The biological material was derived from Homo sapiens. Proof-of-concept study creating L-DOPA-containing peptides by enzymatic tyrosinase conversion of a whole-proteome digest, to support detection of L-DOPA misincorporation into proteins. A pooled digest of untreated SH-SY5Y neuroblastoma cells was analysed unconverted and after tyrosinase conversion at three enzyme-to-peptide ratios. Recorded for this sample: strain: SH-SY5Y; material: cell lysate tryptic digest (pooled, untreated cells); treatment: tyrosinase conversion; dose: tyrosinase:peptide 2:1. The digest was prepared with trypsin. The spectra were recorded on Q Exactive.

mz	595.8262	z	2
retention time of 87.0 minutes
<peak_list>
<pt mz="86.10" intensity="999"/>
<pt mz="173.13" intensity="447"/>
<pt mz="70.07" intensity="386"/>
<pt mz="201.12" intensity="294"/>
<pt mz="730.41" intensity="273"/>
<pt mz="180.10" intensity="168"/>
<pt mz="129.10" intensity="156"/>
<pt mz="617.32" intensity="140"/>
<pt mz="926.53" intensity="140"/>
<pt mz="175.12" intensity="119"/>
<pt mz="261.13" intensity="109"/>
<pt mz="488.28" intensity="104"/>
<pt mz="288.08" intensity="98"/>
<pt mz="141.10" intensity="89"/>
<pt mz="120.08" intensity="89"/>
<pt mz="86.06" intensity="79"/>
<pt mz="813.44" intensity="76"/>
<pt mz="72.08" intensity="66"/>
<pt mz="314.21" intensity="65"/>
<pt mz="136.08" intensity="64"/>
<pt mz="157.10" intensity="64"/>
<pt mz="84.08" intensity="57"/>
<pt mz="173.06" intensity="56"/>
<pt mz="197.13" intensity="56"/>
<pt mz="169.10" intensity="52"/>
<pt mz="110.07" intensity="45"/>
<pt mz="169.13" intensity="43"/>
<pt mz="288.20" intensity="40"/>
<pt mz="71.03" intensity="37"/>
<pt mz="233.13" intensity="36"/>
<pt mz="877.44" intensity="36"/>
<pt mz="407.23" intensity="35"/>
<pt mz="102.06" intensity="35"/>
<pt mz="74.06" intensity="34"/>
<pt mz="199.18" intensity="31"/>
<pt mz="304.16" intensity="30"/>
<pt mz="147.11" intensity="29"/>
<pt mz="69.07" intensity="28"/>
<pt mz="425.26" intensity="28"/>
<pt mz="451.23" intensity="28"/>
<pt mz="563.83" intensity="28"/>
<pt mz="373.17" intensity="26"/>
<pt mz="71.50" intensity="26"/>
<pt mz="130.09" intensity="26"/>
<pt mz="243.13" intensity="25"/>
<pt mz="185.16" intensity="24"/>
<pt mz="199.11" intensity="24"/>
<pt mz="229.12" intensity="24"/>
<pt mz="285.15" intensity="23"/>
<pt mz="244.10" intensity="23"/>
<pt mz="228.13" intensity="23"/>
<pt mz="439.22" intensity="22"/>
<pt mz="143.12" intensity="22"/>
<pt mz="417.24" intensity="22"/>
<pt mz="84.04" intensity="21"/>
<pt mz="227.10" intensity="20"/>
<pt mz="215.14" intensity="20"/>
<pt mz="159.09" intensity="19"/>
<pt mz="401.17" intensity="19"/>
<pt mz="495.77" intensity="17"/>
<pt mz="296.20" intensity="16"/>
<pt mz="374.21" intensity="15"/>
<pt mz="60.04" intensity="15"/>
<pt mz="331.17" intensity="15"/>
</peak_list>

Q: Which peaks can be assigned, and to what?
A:
- y(1) +R, 175.12
- y(2) +E, 304.16
- y(3) +L, 417.24
- y(4) +A, 488.28
- y(5) +E, 617.32
- y(6) +L, 730.41
- y(7) +M[Oxidation], 877.44
- y(7)^2+, 439.22
- y(8)^2+ +I, 495.77
- b(2) +SI, 201.12
- b(3) +I, 314.21
- y(7)-64, 813.44
- y(7)-64^2+, 407.23
- y(8)-64, 926.53
- b(3)-18, 296.20
- a(1), 60.04
- a(2), 173.13
- parent-64^2+, 563.83
- int(LE-28), 215.14
- int(IM[Oxidation]-28), 233.13
- int(LE), 243.13
- int(IM[Oxidation]), 261.13
- int(IIM[Oxidation]), 374.21
- imm(E-18), 84.04
- imm(L/I), 86.10
- imm(E), 102.06

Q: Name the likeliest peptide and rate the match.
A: SIIM[Oxidation]LEALER
Est. probability: 99%

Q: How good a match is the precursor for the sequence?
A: Calc. m/z 595.8261, error +0.2 ppm.

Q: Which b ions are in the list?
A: b2 and b3.